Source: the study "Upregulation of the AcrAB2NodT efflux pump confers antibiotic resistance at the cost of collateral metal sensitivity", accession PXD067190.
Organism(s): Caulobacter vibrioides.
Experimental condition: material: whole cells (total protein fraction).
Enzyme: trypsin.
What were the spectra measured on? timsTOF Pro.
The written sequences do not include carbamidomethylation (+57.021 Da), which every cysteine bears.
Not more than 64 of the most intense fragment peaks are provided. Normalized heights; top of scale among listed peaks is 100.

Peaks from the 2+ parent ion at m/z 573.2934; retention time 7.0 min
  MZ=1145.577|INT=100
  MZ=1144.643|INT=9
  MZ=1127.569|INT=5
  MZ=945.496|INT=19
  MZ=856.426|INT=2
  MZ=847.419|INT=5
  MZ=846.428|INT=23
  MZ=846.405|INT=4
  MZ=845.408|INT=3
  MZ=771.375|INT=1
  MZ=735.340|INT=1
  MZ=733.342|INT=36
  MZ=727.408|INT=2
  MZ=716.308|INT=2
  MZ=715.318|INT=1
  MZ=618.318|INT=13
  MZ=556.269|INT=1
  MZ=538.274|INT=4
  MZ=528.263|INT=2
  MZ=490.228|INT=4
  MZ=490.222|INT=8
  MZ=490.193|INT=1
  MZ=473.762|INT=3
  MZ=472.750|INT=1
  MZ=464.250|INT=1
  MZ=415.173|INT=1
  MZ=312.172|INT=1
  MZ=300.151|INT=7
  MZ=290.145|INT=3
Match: AEVIDKAEDR
How sure: firm, 99%
PTMs: none | Molecular formula: C47H80N14O19 | Theoretical neutral mass: 1144.5724 Da | Error: -0.1 ppm | Explained intensity: 81% | Bonds covered: 7 of 9 | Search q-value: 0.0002 | Source protein: Carbamoyl phosphate synthase large chain (carB, Q9A4D6) | Position in protein: 120-129 | Observed mass: 1144.572 Da | Order taken from the database: A1-E2, D9-R10
Peak labels: 290.145 -> y2; 300.151 -> b3; 464.250 -> y8-18^2+; 490.228 -> y4; 528.263 -> b5; 618.318 -> y5; 716.308 -> y6-17; 727.408 -> b7; 733.342 -> y6; 846.428 -> y7; 856.426 -> b8; 945.496 -> y8; 1145.577 -> precursor